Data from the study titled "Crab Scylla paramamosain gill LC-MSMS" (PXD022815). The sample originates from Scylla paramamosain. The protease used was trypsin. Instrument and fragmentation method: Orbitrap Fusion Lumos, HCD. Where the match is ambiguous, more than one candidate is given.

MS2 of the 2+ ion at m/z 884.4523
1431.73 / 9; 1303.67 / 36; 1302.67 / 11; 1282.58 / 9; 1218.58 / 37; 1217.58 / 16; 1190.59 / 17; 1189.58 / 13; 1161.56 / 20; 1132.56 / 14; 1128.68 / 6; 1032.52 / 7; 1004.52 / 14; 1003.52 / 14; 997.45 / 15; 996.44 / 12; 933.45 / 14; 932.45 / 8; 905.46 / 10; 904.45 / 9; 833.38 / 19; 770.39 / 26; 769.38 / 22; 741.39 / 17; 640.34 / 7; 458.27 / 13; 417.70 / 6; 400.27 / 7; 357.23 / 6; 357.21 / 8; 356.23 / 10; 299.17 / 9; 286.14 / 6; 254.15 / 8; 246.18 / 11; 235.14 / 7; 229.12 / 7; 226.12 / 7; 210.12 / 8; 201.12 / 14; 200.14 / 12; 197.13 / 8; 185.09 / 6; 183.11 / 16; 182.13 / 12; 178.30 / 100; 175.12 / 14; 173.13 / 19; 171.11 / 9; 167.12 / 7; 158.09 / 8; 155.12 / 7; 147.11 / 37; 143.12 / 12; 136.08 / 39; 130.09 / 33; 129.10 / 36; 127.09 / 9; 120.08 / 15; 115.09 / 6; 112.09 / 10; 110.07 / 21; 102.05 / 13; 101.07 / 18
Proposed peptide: SIREM(+15.99)AEYVEGIQVK (high)
Formula: C76H126N20O26S; Error: +1.6 ppm; Explained intensity: 39%; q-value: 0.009; Neutral mass: 1766.890 Da
Fragment assignments: 136.08 is immonium Y, 147.11 is y1, 129.10 is y1-H2O, 130.09 is y1-NH3, 769.38 is b7-CH4SO, 173.13 is a2, 833.38 is b7, 101.07 is immonium Q, 183.11 is b2-H2O, 1217.58 is b11-CH4SO, 997.45 is b8 M+1, 201.12 is b2, 102.05 is immonium E, 996.44 is b8, 246.18 is y2, 356.23 is y3-H2O, 112.09 is immonium R-NH3, 299.17 is int. GIQ, 357.21 is y3-NH3, 932.45 is b8-CH4SO, 640.34 is b6-CH4SO, 286.14 is int. VEG, 357.23 is b3